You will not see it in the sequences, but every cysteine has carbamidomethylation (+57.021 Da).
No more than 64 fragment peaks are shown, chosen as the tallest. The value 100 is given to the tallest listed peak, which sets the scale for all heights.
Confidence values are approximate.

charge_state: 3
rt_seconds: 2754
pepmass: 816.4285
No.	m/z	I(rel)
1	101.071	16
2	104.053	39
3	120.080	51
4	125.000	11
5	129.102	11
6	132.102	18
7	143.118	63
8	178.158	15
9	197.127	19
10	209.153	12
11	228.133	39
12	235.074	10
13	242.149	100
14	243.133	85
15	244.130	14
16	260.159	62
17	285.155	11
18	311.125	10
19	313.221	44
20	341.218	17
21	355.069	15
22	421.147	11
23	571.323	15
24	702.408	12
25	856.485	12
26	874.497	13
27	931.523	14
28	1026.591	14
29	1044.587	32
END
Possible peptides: {"GLGITFITAGLMALGFM(+15.99)SFSGVQL": "possible, 60%", "GLGITFITAGLM(+15.99)ALGFMSFSGVQL": "unlikely, 30%"}
These differ only in where the modification sits.
From protein: Na(+)-translocating NADH-quinone reductase subunit E (nqrE, Q9X4Q7)
Organism: Vibrio cholerae
Interpreted peaks for the leading candidate: Imm-Q 101.071, Imm-M 104.053, Imm-F 120.080, y1 132.102, a2 143.118, b3 228.133, M(+15.99)S internal 235.074, y2-18 242.149, y2-17 243.133, SGV internal 244.130, y2 260.159, GVQ internal 285.155, a4 313.221, b4 341.218, b6-18 571.323, b7 702.408, b9-18 856.485, b9 874.497, b10 931.523, b11-18 1026.591

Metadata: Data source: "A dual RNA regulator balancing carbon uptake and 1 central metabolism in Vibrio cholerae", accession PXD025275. Species of origin: Vibrio cholerae O1 biovar El Tor str. N16961. The sample: material: cell lysate immunoprecipitate; genotype: wild type with empty vector control; treatment: anti-FLAG pull-down; medium: LB; time: mid-log phase. enzyme=trypsin. Data were collected with HCD fragmentation on Q Exactive Plus.